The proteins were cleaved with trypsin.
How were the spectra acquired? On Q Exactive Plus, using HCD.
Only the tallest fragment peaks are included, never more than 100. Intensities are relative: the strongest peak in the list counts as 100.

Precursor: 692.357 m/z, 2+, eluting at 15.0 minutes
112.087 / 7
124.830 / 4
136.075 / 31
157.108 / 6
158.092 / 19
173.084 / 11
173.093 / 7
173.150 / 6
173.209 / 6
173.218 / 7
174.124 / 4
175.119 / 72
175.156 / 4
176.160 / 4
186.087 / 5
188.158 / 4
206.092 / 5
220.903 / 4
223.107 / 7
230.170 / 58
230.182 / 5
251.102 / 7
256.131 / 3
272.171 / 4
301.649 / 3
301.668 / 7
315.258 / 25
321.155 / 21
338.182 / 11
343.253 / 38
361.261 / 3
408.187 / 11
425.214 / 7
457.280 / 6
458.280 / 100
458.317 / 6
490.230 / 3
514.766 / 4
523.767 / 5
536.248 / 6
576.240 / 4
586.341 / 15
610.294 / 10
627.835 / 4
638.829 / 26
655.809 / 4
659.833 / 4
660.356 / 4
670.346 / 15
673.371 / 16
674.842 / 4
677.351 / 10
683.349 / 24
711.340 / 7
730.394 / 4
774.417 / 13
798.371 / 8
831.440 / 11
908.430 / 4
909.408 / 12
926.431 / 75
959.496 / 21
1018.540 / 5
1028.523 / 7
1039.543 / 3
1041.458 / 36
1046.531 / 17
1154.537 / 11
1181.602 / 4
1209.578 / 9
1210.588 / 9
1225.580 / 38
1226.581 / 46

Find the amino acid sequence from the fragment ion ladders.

The neutral mass calculated from the precursor m/z 692.357 and charge 2+ is 1382.699 Da.

y ions, from the C-terminus, starting at water plus a proton (19.018):
y1 175.119: +156.101 = R
y2 338.182: +163.063 = Y
y3 425.214: +87.032 = S
y5 610.294: +185.080 = a gap consistent with A + N, or G + Q
y6 711.340: +101.046 = T
y7 798.371: +87.031 = S
y8 926.431: +128.060 = Q
y9 1041.458: +115.027 = D
Remaining mass between the last y ion and MH+: 342.25 = L/I with the terminal +229.16

b series, read from the N-terminus, starting from a proton (1.007):
b1 343.253: +342.246 = L/I with the terminal +229.16
b2 458.280: +115.027 = D
b3 586.341: +128.061 = Q
b4 673.371: +87.030 = S
b5 774.417: +101.046 = T
b6 831.440: +57.023 = G
b7 959.496: +128.056 = Q
b8 1046.531: +87.035 = S
Spacing between the final b ion and MH+ minus water: 319.17 = a gap consistent with R + Y

Match = [+229.1629]-LDQSTGQSYR, mass (calc.) = 1382.699 Da. Telling L from I takes more than these masses.

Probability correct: 0.99
Fragment ions: 458.280 is b2; 926.431 is y8; 175.119 is y1; 230.170 is whole tag; 343.253 is b1; 1041.458 is y9; 136.075 is imm. Y; 315.258 is a1; 683.349 is precursor-18^2+; 959.496 is b7; 321.155 is y2-17; 158.092 is y1-17; 1046.531 is b8; 673.371 is b4; 586.341 is b3; 774.417 is b5; 909.408 is y8-17; 831.440 is b6; 408.187 is y3-17; 338.182 is y2; 610.294 is y5; 798.371 is y7; 1028.523 is b8-18; 223.107 is int SY-28; 251.102 is int SY; 711.340 is y6; 112.087 is imm. R-17; 425.214 is y3; 157.108 is y1-18; 536.248 is y4-17; 186.087 is int GQ; 1018.540 is a8